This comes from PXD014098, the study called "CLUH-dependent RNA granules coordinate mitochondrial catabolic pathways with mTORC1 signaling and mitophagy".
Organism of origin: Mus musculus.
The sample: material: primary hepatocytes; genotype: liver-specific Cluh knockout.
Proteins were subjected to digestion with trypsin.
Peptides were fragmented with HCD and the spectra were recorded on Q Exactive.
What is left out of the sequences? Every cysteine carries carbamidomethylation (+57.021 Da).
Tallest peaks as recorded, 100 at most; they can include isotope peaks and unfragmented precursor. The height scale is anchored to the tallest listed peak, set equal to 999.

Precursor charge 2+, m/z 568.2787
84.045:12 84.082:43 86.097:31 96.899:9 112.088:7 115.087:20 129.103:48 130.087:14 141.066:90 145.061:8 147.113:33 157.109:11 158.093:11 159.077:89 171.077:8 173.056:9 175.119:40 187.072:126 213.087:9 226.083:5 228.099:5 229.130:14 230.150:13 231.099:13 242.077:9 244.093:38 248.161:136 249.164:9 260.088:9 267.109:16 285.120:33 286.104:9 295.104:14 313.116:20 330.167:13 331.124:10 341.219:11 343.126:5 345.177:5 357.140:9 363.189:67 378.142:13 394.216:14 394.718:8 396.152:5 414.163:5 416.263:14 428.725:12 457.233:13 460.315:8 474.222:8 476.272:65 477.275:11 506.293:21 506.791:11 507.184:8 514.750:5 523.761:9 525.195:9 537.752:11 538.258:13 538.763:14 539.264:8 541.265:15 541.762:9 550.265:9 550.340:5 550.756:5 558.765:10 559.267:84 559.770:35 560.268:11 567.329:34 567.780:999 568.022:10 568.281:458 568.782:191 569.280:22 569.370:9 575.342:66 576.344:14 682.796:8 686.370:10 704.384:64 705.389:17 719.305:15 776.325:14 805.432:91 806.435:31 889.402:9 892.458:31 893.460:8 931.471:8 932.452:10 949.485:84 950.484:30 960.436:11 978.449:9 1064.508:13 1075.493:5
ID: ADGSTQ(+0.98)VIDTK - secure
Molecular formula: C46H78N12O21
Monoisotopic mass: 1134.5404 Da
Cleavages seen: 10 of 10
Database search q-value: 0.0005
Protein match: Dihydrolipoyl dehydrogenase, mitochondrial (Dld, O08749)
Position in protein: 167-177
Taxon: Mus musculus
Observed mass: 1134.543 Da
Peak assignments: 84.082 imm. K-NH3, 86.097 imm. L/I, 129.103 y1-H2O, 130.087 y1-NH3, 145.061 GS internal, 147.113 y1, 159.077 a2, 173.056 DG internal, 187.072 b2, 213.087 TQ(+0.98)-H2O internal, 226.083 b3-H2O, 230.150 y2-H2O, 231.099 TQ(+0.98) internal, 242.077 DGS-H2O internal, 244.093 b3, 248.161 y2, 249.164 y2 isotope, 260.088 DGS internal, 313.116 b4-H2O, 330.167 TQ(+0.98)V internal, 331.124 b4, 345.177 y3-H2O, 363.189 y3, 394.216 y7-H2O(2+), 394.718 y7-H2O(2+) isotope, 414.163 b5-H2O, 457.233 Q(+0.98)VID internal, 476.272 y4, 477.275 y4 isotope, 568.281 prec(2+), 568.782 prec(2+) isotope, 569.280 prec(2+) 2nd isotope, 575.342 y5, 576.344 y5 isotope, 686.370 y6-H2O, 704.384 y6, 705.389 y6 isotope, 805.432 y7, 806.435 y7 isotope, 892.458 y8, 893.460 y8 isotope, 931.471 y9-H2O, 932.452 y9-NH3, 949.485 y9, 950.484 y9 isotope, 1064.508 y10